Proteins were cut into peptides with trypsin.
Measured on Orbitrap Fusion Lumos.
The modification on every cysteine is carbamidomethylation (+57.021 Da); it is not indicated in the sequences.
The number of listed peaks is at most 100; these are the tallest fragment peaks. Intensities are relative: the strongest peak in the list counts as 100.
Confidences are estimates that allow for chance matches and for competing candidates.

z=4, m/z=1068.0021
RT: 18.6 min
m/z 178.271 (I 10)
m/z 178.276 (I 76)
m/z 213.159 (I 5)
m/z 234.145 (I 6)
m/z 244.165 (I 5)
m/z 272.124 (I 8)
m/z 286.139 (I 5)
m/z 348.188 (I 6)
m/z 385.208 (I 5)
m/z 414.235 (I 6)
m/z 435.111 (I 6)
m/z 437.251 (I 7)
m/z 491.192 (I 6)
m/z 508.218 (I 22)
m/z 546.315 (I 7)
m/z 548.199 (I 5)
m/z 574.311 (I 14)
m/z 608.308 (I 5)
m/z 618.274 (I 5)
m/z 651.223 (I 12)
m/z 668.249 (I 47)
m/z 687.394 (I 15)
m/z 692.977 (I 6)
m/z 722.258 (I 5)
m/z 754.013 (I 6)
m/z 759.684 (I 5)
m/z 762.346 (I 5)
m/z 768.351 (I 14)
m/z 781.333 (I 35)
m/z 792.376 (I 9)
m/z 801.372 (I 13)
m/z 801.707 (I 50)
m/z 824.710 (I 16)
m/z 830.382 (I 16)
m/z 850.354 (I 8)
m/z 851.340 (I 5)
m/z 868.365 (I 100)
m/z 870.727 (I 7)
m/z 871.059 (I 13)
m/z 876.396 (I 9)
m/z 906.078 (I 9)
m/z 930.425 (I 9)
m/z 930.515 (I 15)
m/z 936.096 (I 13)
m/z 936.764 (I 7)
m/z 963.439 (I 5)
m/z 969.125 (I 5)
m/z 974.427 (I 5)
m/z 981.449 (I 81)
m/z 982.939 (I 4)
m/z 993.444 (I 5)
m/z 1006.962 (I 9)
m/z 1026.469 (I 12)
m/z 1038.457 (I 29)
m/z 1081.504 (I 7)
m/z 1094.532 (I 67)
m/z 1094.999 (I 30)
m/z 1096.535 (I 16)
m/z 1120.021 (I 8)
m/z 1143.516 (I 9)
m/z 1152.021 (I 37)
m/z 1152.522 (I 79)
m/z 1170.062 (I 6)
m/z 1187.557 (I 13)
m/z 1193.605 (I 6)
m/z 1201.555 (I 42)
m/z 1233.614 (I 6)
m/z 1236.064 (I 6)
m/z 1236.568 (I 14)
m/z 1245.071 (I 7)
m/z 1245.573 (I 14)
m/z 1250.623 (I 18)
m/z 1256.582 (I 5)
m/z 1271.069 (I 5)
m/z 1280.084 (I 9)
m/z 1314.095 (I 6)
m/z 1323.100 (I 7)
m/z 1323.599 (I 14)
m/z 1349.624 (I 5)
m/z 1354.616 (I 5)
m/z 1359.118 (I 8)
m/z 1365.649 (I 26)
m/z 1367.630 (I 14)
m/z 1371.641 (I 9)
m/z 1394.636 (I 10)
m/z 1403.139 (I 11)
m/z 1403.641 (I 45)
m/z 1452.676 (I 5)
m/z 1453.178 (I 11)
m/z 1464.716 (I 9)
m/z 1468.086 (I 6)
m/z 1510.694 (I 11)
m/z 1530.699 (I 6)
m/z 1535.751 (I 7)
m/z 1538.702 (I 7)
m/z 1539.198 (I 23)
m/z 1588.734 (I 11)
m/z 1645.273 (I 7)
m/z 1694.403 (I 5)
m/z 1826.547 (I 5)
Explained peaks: y2 +SK at 234.145, y3 +N at 348.188, y4 +C at 508.218, y5 +C at 668.249, y6 +L at 781.333, y7 +S at 868.365, y8 +I at 981.449, y9 +I at 1094.532, y10 +V at 1193.605, y11 +G at 1250.623, y12 +D at 1365.649, y13 +V at 1464.716, y14 +A at 1535.751, b4 at 437.251, b5 +H at 574.311, b6 +L at 687.394, b9 +TAA at 930.515, b12 +SSE at 1233.614, b18++ at 974.427, b19++ +Q at 1038.457, b20++ +L at 1094.999, b21++ +N at 1152.021, b21+++ at 768.351, b22++ +V at 1201.555, b22+++ at 801.372, b23++ +S at 1245.071, b23+++ at 830.382, b26++ +SSA at 1367.630, b27++ +A at 1403.139, b28++ +V at 1452.676, b30++ +DG at 1538.702, y4-NH3 at 491.192, y5-NH3 at 651.223, y7-H2O at 850.354, y7-NH3 at 851.340, y8-H2O at 963.439, b12-H2O++ at 608.308, b21-NH3++ at 1143.516, b23-H2O++ at 1236.064, b23-NH3++ at 1236.568, b24-NH3++ at 1280.084, b25-H2O++ at 1323.100, b25-NH3++ at 1323.599, b26-NH3++ at 1359.118, a5 at 546.315, internal-VI at 213.159, internal-VDG at 272.124, internal-AVD at 286.139, internal-DGVI at 385.208, internal-LNVS at 414.235, internal-CCN at 435.111, internal-LCCN at 548.199, b21++ iso1 at 1152.522, b23++ iso1 at 1245.573, b28++ iso1 at 1453.178, b30++ iso1 at 1539.198
Peptide: SVIHHLTAASSEM[+15.9949]DEEHGQLNVSSSAAVDGVIISLCCNSK
Certainty: 98%
Mods: oxidation on M13
Theoretical neutral mass: 4267.9784 Da
Bond coverage: 24 of 39
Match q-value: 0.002
Precursor neutral mass: 4267.979 Da